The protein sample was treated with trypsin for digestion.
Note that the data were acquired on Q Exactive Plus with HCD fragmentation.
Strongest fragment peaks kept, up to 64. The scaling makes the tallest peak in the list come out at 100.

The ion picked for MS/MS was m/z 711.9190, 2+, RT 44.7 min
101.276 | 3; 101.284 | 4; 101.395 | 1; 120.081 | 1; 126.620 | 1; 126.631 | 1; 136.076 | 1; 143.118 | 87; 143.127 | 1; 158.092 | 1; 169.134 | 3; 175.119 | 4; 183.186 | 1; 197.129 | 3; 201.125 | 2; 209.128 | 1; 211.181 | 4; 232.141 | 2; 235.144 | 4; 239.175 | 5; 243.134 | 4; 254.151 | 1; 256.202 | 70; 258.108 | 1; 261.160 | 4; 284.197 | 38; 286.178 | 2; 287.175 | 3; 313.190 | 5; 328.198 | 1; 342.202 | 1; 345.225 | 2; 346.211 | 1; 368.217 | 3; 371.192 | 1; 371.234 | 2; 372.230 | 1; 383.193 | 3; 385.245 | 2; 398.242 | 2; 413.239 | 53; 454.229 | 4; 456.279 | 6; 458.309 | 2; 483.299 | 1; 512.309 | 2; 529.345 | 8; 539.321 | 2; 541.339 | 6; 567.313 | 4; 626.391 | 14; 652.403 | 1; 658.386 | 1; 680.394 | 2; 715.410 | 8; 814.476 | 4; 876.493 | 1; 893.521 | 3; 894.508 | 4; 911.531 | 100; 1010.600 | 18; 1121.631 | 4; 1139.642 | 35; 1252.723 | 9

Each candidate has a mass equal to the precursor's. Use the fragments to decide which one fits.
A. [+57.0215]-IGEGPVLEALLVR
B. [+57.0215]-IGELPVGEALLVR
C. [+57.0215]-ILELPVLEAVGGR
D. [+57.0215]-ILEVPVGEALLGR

Chosen: D ([+57.0215]-ILEVPVGEALLGR).

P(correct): 0.85
Assignments:
- 143.12: a1
- 158.09: y1-NH3
- 169.13: int(VP-CO)
- 175.12: y1
- 197.13: int(VP)
- 232.14: y2
- 243.13: int(LE)
- 254.15: int(PVG)
- 256.20: a2
- 258.11: int(GEA)
- 284.20: b2
- 328.20: y3-NH3
- 342.20: int(LEV)
- 345.23: y3
- 371.19: int(GEAL)
- 383.19: int(PVGE)
- 385.25: a3
- 413.24: b3
- 454.23: int(PVGEA)
- 458.31: y4
- 512.31: b4
- 529.35: y5
- 567.31: int(PVGEAL)
- 658.39: y6
- 715.41: y7
- 814.48: y8
- 893.52: y9-H2O
- 911.53: y9
- 1010.60: y10
- 1121.63: y11-H2O
- 1139.64: y11
- 1252.72: y12